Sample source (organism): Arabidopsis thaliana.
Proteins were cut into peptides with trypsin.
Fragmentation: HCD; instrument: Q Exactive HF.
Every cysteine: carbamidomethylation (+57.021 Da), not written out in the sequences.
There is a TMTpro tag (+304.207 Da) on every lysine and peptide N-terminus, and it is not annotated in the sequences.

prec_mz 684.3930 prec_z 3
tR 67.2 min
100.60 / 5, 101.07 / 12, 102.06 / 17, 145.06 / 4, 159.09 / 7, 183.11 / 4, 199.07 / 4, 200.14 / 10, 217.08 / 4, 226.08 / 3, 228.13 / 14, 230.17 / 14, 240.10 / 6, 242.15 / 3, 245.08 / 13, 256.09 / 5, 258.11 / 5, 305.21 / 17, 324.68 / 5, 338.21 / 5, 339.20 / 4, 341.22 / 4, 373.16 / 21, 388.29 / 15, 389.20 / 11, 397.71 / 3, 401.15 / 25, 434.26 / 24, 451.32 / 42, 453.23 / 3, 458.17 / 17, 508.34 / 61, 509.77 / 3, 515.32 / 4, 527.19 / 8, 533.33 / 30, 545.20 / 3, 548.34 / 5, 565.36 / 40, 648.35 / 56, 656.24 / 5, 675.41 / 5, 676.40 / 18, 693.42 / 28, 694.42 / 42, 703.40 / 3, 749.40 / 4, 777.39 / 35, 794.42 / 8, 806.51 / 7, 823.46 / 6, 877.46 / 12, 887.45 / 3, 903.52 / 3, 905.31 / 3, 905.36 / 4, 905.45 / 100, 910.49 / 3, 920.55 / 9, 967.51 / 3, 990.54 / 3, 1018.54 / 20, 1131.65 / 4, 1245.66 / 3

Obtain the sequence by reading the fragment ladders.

With m/z 684.3930 and charge 3+, the precursor has a neutral mass of 2050.157 Da.

Reading the y ions from the C-terminus, with water plus a proton (19.018) as the start:
y1 451.32: +432.30 = K(+304.21)
y2 565.36: +114.04 = N
y3 693.42: +128.06 = Q
y4 806.51: +113.09 = L/I
y5 920.55: +114.04 = N
What is left from the last y ion to MH+: 1130.61 = an open gap

b fragments, read from the N-terminus, starting with one proton (1.007):
b1 434.26: +433.25 = E with the terminal +304.21
b2 533.33: +99.07 = V
b3 648.35: +115.02 = D
b4 777.39: +129.04 = E
b5 905.45: +128.06 = Q
b6 1018.54: +113.09 = L/I
b8 1245.66: +227.12 = maybe A + R, or L/I + N, or Q + V; order not shown

Given the precursor mass, the b ion at 1018.54 and the y ion at 920.55 break bonds that are 113.08 apart: L/I

The peptide comes out as EVDEQILNIQNK, calculated mass 2050.156 Da. Note that the steps do not separate L from I.

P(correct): 0.99
Assigned peaks: [(451.32, "y(1)"), (565.36, "y(2)"), (693.42, "y(3)"), (806.51, "y(4)"), (920.55, "y(5)"), (434.26, "b(1)"), (533.33, "b(2)"), (648.35, "b(3)"), (777.39, "b(4)"), (905.45, "b(5)"), (1018.54, "b(6)"), (1245.66, "b(8)"), (548.34, "y(2)-NH3"), (675.41, "y(3)-H2O"), (676.40, "y(3)-NH3"), (903.52, "y(5)-NH3"), (515.32, "b(2)-H2O"), (749.40, "a(4)"), (877.46, "a(5)"), (990.54, "a(6)"), (200.14, "internal LN-CO"), (217.08, "internal DE-CO"), (228.13, "internal LN"), (240.10, "internal EQ-H2O"), (242.15, "internal QI"), (245.08, "internal DE"), (258.11, "internal EQ"), (341.22, "internal ILN"), (101.07, "Q immonium"), (102.06, "E immonium"), (305.21, "intact tag")]